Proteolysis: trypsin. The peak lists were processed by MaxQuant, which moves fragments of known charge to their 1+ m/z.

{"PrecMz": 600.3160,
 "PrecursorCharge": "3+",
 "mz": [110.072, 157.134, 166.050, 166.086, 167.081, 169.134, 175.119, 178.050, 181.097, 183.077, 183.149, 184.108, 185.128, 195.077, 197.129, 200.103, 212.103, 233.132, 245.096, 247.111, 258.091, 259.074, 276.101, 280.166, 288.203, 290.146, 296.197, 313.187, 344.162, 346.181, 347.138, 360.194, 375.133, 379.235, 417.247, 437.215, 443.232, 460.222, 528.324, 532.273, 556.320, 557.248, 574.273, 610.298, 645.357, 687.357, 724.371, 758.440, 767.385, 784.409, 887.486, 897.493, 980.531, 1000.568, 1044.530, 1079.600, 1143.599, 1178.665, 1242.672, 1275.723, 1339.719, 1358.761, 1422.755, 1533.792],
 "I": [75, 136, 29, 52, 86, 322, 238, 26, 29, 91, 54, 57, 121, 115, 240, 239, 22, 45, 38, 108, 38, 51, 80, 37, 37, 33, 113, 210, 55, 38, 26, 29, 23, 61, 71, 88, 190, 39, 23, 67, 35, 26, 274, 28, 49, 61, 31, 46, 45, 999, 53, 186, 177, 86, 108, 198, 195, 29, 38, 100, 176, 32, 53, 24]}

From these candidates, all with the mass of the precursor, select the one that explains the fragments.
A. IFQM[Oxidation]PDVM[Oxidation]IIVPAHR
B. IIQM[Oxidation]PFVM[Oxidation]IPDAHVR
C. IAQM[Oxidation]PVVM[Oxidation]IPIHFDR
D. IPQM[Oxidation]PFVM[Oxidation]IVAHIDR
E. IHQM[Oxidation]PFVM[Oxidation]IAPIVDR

It is C, IAQM[Oxidation]PVVM[Oxidation]IPIHFDR. Matched b and y ions stand at 1 for A, 1 for B, 14 for C, 2 for D and 2 for E.

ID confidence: 99%
Annotated peaks: 110.072: imm H | 157.134: a2 | 169.134: int PV-CO | 175.119: y1 | 185.128: b2 | 197.129: int PV | 200.103: int AQ | 245.096: int M[Oxidation]P | 247.111: int VM[Oxidation] | 276.101: int QM[Oxidation] | 290.146: y2 | 296.197: int PVV | 313.187: b3 | 344.162: int M[Oxidation]PV | 346.181: int VVM[Oxidation] | 347.138: int AQM[Oxidation] | 360.194: int VM[Oxidation]I | 437.215: y3 | 443.232: int M[Oxidation]PVV | 460.222: b4 | 556.320: int PVVM[Oxidation]I | 557.248: y4-NH3 | 574.273: y4 | 610.298: int PIHFD | 687.357: y5 | 767.385: y6-NH3 | 784.409: y6 | 897.493: y7 | 980.531: y8-CH4SO | 1044.530: y8 | 1079.600: y9-CH4SO | 1143.599: y9 | 1178.665: y10-CH4SO | 1242.672: y10 | 1275.723: y11-CH4SO | 1339.719: y11 | 1422.755: y12-CH4SO